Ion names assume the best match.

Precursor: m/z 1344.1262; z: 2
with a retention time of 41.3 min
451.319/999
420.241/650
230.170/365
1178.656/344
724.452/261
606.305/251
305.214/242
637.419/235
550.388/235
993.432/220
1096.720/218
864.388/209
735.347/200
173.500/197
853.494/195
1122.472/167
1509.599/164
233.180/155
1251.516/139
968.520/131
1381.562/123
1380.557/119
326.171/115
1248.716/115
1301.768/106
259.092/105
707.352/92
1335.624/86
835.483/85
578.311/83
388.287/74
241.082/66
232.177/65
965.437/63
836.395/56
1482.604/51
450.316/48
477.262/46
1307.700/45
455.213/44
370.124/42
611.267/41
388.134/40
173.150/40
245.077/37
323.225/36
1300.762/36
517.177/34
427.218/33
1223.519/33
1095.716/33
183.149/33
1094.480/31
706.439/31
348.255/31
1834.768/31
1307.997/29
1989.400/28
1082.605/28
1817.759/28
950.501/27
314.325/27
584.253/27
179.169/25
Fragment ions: 241.08: EE-H2O internal, 245.08: DE internal, 259.09: EE internal, 305.21: tag ion, 326.17: PLD internal, 370.12: EEE-H2O internal, 388.13: EEE internal, 420.24: b1, 451.32: y1, 455.21: EPLD internal, 477.26: b2, 517.18: EEEE internal, 550.39: y2, 578.31: a3, 606.31: b3, 637.42: y3, 706.44: y4-H2O, 707.35: a4, 724.45: y4, 735.35: b4, 835.48: y5-H2O, 836.40: a5, 853.49: y5, 864.39: b5, 950.50: y6-H2O, 965.44: a6, 968.52: y6, 993.43: b6, 1094.48: a7, 1122.47: b7, 1178.66: y8, 1223.52: a8, 1251.52: b8, 1307.70: y9, 1335.62: p-NH3++, 1380.56: b9, 1381.56: b9 iso1, 1509.60: b10, 1834.77: b13
Candidate: (tmtpro)-DGEEEEEEEEPLDESSVK(tmtpro), probability 99%
Modifications: a TMTpro tag on the N-terminus and a TMTpro tag on K18; Calculated monoisotopic mass: 2686.2478 Da; Precursor mass error: -3.7 ppm; Share of listed intensity explained: 76%; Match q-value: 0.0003; Protein: Beta-catenin-like protein 1 (Ctnnbl1, Q4V8K2); Residues: 66-83; Species: Rattus norvegicus; Order not fixed by the main ion series: P11-L12

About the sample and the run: The analysed material came from Rattus norvegicus. Brain proteomes of two parental rat strains and 29 HXB/BXH recombinant inbred strains were profiled by TMT-based proteomics to map genetic regulation of protein expression. Runs are fractions of pooled TMT-labelled samples, so individual strains are mixed within each run. Experimental condition: material: whole brain. Enzymatic digestion was performed using trypsin. Spectra were recorded on Orbitrap Fusion using HCD fragmentation.